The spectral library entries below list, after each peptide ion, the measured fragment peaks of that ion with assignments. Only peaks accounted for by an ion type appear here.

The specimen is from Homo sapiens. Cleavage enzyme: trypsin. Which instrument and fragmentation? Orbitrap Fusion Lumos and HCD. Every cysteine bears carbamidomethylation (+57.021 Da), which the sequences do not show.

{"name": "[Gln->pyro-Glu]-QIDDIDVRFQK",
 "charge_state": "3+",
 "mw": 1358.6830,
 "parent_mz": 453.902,
 "peakList": {"120.081": [25, "F immonium"], "129.102": [156, "y1-H2O"], "130.086": [67, "y1-NH3"], "147.113": [112, "y1"], "197.128": [318, "a2"], "201.123": [35, "internal ID-CO"], "203.066": [19, "internal DD-CO"], "225.123": [55, "b2"], "229.119": [18, "internal ID"], "231.061": [25, "internal DD"], "330.696": [62, "y5-NH3++"], "339.208": [1000, "y5++"], "396.721": [74, "y6++"], "422.240": [21, "y3"], "447.900": [29, "parent-H2O+++"], "510.777": [103, "y8++"], "531.304": [96, "internal VRFQ"], "559.285": [32, "y9-H2O++"], "561.314": [25, "y4-NH3"], "568.290": [244, "y9++"], "578.342": [32, "y4"], "607.301": [98, "b10++"], "660.383": [32, "y5-NH3"], "677.410": [83, "y5"], "775.408": [41, "y6-NH3"], "792.436": [154, "y6"]}}
Probability correct: 99%

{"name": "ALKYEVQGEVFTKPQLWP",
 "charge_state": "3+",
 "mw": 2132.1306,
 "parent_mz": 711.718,
 "peakList": {"159.092": [1000, "W immonium"], "226.119": [104, "internal PQ"], "302.150": [237, "y2"], "339.204": [117, "internal PQL"], "467.298": [118, "internal KPQL"], "509.769": [108, "b9++"], "525.283": [185, "y4-H2O"], "605.329": [187, "b5"], "704.398": [213, "b6"], "832.452": [178, "b7"], "869.488": [176, "y7"], "916.503": [467, "b16++"], "1009.544": [230, "b17++"], "1016.557": [170, "y8"], "1018.524": [319, "b9"], "1117.590": [463, "b10"], "1264.659": [189, "b11"], "1365.709": [189, "b12"], "1493.797": [162, "b13"]}}
Probability correct: 99%